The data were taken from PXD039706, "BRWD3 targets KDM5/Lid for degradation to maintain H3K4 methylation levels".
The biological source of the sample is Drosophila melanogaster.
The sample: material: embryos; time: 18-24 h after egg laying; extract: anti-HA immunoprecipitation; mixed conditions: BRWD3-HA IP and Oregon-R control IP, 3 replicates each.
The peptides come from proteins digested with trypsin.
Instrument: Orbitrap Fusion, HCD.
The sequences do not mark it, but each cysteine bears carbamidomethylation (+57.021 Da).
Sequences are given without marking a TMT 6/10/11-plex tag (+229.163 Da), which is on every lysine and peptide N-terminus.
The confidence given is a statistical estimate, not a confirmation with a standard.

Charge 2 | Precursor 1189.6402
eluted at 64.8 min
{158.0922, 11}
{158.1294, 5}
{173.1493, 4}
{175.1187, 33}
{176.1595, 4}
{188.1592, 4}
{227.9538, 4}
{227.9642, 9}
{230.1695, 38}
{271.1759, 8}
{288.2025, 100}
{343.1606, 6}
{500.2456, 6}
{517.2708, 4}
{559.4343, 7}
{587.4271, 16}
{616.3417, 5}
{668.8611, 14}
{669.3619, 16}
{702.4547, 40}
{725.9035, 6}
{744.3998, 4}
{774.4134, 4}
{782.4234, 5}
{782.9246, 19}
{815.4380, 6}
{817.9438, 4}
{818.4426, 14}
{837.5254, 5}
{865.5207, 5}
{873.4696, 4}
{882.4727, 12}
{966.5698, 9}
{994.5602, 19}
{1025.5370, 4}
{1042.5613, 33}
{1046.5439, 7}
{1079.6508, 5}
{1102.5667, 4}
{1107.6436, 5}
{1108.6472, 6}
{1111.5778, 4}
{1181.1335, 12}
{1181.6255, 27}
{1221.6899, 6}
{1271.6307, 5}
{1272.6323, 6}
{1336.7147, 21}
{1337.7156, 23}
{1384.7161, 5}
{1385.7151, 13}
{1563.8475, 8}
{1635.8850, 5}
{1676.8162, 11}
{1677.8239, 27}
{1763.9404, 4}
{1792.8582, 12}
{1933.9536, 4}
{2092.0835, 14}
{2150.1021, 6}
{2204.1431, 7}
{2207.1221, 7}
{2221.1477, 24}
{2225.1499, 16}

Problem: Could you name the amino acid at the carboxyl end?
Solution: Arginine, i.e. R.

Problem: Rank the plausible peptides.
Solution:
- KDYEINDLNAQVNDLR	0.99

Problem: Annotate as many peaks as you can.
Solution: 158.0922: y1-NH3, 175.1187: y1, 230.1695: tag ion, 271.1759: y2-NH3, 288.2025: y2, 343.1606: int(IND), 500.2456: y4-NH3, 517.2708: y4, 559.4343: a1, 587.4271: b1, 616.3417: y5, 702.4547: b2, 744.3998: y6, 782.4234: b9++, 815.4380: y7, 817.9438: b10++, 837.5254: a3, 865.5207: b3, 966.5698: a4, 994.5602: b4, 1025.5370: y9-NH3, 1042.5613: y9, 1079.6508: a5, 1107.6436: b5, 1108.6472: b5 isotope, 1181.1335: prec-NH3++, 1181.6255: prec-NH3++ isotope, 1221.6899: b6, 1271.6307: y11, 1272.6323: y11 isotope, 1336.7147: b7, 1337.7156: b7 isotope, 1384.7161: y12, 1563.8475: b9, 1676.8162: y14, 2204.1431: b15

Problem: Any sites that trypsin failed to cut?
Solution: Cleavage did not occur after K1; the total is 1.